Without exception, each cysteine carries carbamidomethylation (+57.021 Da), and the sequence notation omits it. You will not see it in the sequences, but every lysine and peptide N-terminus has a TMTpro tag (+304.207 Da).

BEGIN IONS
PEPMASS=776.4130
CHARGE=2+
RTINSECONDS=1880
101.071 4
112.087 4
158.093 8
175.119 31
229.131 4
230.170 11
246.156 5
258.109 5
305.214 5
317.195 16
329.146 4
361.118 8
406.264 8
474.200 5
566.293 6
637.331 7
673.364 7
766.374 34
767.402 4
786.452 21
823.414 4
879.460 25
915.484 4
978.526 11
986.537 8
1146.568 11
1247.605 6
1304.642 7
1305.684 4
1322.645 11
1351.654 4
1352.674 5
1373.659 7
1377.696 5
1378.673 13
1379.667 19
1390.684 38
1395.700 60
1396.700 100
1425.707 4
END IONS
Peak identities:
y1+ 175.119
y2+ 246.156
y3+ 317.195
y6+ 673.364
y7+ 786.452
y8+ 915.484
y9+ 986.537
y10+ 1146.568
b1+ 406.264
b2+ 566.293
b3+ 637.331
b4+ 766.374
b5+ 879.460
b6+ 978.526
b10+ 1377.696
y1-NH3+ 158.093
y2-NH3+ 229.131
parent-H2O++ 767.402
internal QEA 329.146
internal CAE 361.118
internal CAEL 474.200
imm. Q 101.071
imm. R-NH3 112.087
tag ion 305.214
Leading candidate: TCAELVQEAAR - 99%
PTMs: only the fixed ones
Elemental formula: C58[13C]7H111N17[15N]2O22S
Theoretical neutral mass: 1550.8047 Da
Mass error: +4.3 ppm
Bond coverage: 9 of 10
Taxon: Mus musculus

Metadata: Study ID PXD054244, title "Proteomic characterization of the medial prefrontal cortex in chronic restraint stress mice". Derived from Mus musculus. The sample: material: medial prefrontal cortex. Enzyme: trypsin. Instrument = Orbitrap Fusion Lumos.